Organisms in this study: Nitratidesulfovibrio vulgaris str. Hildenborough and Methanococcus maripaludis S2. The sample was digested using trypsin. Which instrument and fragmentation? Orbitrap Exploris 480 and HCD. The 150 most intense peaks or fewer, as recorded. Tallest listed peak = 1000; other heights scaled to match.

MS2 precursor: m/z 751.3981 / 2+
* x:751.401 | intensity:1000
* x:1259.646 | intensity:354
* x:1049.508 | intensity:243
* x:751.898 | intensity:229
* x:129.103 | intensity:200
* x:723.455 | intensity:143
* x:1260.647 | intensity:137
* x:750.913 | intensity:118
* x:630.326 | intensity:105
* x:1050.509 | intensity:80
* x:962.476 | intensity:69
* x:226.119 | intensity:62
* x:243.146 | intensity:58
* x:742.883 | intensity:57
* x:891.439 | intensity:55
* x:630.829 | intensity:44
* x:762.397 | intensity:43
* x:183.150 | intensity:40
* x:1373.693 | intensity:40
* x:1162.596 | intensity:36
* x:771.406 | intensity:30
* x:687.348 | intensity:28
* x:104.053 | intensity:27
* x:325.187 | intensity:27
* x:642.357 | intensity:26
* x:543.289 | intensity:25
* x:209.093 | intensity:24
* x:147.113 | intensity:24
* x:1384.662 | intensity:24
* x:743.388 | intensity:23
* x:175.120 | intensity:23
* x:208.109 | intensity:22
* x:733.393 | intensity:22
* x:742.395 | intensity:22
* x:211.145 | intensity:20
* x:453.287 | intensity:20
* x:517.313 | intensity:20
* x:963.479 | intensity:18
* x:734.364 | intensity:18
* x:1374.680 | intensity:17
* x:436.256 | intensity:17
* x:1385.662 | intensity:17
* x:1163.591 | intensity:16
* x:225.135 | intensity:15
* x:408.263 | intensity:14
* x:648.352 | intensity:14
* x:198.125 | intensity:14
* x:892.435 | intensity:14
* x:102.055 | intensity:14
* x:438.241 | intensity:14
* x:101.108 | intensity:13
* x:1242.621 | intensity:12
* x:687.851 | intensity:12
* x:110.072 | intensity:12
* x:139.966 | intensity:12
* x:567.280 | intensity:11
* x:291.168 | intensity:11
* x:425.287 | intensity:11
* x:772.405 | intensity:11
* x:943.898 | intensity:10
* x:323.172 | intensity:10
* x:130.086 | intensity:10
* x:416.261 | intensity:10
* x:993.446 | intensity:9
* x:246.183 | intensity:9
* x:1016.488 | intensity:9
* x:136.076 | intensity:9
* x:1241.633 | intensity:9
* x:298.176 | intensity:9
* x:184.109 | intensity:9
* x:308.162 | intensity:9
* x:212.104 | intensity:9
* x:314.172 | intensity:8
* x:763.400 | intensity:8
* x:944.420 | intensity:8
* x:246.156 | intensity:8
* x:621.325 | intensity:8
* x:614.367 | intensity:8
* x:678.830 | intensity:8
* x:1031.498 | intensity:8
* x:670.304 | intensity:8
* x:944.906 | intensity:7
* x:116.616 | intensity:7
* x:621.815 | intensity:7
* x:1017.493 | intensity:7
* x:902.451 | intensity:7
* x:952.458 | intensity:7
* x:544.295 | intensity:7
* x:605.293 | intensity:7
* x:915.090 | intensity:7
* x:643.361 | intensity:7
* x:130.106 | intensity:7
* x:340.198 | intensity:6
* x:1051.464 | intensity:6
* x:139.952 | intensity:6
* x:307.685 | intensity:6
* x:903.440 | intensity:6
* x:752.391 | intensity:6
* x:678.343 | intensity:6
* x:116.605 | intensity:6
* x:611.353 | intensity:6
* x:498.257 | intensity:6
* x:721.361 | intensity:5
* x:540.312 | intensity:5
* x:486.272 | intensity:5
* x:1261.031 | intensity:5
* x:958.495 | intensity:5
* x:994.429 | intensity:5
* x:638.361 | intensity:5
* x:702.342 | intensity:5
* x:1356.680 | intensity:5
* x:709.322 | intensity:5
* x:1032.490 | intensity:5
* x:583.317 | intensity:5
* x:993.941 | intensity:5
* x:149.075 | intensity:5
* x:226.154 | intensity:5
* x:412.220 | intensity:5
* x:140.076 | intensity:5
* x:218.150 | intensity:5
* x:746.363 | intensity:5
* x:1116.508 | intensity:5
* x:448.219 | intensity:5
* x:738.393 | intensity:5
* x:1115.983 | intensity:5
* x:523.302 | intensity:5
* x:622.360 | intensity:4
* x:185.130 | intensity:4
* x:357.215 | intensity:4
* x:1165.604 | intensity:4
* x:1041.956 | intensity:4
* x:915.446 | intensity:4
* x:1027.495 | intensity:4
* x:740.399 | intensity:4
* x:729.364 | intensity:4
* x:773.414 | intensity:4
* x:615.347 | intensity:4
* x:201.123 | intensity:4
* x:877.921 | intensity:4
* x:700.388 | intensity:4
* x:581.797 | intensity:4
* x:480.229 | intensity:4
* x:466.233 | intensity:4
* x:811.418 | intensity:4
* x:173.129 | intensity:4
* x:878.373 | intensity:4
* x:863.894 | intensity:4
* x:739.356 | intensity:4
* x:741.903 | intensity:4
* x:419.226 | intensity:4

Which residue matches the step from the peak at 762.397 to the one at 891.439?
The observed gap, 129.042, agrees with the residue mass of glutamate (E), 129.043.

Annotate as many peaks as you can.
- y1 +R, 175.120
- y2 +A, 246.156
- y4 +GL, 416.261
- y5 +T, 517.313
- y6 +M, 648.352
- y7 +N, 762.397
- y8 +E, 891.439
- y9 +A, 962.476
- y10 +S, 1049.508
- y11 +I, 1162.596
- y11^2+, 581.797
- y12 +P, 1259.646
- y12^2+, 630.326
- y13 +N, 1373.693
- y13^2+, 687.348
- b2 +KN, 243.146
- b3 +P, 340.198
- b4 +I, 453.287
- b5 +S, 540.312
- b6 +A, 611.353
- b7 +E, 740.399
- y10-H2O, 1031.498
- y12-H2O, 1241.633
- y12-NH3, 1242.621
- y12-H2O^2+, 621.325
- y12-NH3^2+, 621.815
- y13-H2O^2+, 678.343
- y13-NH3^2+, 678.830
- b2-H2O, 225.135
- b2-NH3, 226.119
- b3-NH3, 323.172
- b4-NH3, 436.256
- a1, 101.108
- a4, 425.287
- precursor-H2O^2+, 742.395
- precursor-NH3^2+, 742.883
- precursor^2+, 751.401
- int IS-CO, 173.129
- int PI-CO, 183.150
- int NP-CO, 184.109
- int LA, 185.130
- int IS, 201.123
- int PI, 211.145
- int NP, 212.104
- int PIS, 298.176
- int NPI, 325.187
- int NPIS, 412.220
- int PISAE, 498.257
- immonium E, 102.055
- immonium M, 104.053
- y12^2+ 13C, 630.829
- y13^2+ 13C, 687.851
- precursor-NH3^2+ 13C, 743.388
- precursor^2+ 13C, 751.898
- y7 13C, 763.400
- y8 13C, 892.435
- y9 13C, 963.479
- y10 13C, 1050.509
- y11 13C, 1163.591
- y12 13C, 1260.647

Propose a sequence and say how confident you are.
KNPISAENMTGLAR 0.99

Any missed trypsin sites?
1 in total, after K1.

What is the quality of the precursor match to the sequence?
Theoretical m/z = 751.3932, thus error = +6.5 ppm.